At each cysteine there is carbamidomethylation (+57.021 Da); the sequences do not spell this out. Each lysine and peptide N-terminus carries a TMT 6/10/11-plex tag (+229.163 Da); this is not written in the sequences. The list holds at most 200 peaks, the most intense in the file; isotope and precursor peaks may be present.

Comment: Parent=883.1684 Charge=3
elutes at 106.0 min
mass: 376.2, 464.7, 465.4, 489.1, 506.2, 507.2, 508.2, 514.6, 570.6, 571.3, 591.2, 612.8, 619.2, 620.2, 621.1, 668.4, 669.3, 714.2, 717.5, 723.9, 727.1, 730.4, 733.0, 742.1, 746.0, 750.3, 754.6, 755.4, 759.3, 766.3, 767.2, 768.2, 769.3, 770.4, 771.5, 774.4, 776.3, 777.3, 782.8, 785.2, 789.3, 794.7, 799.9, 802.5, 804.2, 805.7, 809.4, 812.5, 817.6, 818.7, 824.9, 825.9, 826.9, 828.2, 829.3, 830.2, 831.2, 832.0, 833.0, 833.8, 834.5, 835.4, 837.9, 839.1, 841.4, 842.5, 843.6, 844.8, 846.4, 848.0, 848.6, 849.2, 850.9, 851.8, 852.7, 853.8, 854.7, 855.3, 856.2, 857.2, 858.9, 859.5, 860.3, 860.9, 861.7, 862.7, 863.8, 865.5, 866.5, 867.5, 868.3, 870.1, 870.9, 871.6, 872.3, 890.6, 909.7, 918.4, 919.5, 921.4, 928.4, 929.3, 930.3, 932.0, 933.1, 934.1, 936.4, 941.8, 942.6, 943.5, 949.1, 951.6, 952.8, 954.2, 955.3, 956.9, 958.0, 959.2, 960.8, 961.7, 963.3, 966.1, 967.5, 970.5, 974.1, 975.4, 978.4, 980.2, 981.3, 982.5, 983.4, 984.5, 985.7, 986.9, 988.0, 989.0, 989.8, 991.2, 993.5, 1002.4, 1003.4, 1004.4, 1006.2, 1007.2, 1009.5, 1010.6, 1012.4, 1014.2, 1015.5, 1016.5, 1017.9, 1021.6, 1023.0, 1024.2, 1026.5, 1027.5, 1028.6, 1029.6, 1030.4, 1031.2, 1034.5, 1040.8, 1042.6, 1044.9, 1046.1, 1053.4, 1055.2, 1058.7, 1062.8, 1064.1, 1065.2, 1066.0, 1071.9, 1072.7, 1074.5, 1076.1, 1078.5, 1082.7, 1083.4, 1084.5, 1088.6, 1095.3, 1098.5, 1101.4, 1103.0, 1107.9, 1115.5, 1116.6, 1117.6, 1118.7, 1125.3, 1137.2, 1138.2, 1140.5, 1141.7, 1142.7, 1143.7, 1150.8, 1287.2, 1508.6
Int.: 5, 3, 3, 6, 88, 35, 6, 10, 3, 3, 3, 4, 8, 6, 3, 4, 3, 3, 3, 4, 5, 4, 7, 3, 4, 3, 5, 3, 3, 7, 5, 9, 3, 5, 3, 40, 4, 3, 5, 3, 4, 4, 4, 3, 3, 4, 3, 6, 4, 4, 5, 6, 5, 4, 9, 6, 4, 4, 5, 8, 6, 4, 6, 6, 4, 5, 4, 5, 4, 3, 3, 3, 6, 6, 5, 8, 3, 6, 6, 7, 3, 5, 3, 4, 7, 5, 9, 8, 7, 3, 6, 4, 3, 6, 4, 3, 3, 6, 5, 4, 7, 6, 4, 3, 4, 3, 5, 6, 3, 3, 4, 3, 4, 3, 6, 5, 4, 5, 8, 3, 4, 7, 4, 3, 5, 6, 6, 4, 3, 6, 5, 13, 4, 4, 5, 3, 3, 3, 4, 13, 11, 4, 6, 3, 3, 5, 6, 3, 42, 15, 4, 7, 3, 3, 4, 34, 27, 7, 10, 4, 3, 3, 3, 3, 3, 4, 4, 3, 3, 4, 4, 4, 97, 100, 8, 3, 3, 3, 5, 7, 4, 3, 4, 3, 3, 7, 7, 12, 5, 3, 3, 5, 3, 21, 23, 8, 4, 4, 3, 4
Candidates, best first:
1. ESGQVVVVLPLTITTDFIPSFR (confidence 99%)
PTMs: only the fixed ones | Chemical formula: C120[13C]4H200N27[15N]O35 | Theoretical neutral mass: 2646.4835 Da | Precursor error: -0.1 ppm | Cleavages seen: 10 of 21 | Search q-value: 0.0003 | Observed mass: 2646.483 Da
Fragment ions: {"506.2": "y4", "507.2": "y4+i", "766.3": "y6", "829.3": "b6", "830.2": "b6+i", "928.4": "b7", "982.5": "y8", "1015.5": "b17(2+)", "1027.5": "b8", "1028.6": "b8+i", "1071.9": "b18(2+)", "1072.7": "y19(2+)", "1083.4": "y9", "1140.5": "b9"}

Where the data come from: Sample origin: Sus scrofa domesticus. Recorded for this sample: material: lung tissue; tmt mix: control and hydrogen sulfide inhalation lung samples; fraction: fraction 4. The sample was digested using trypsin. MS/MS on Orbitrap Fusion Lumos, fragmentation by CID. MS2 resolution: low (0.5 m/z tolerance).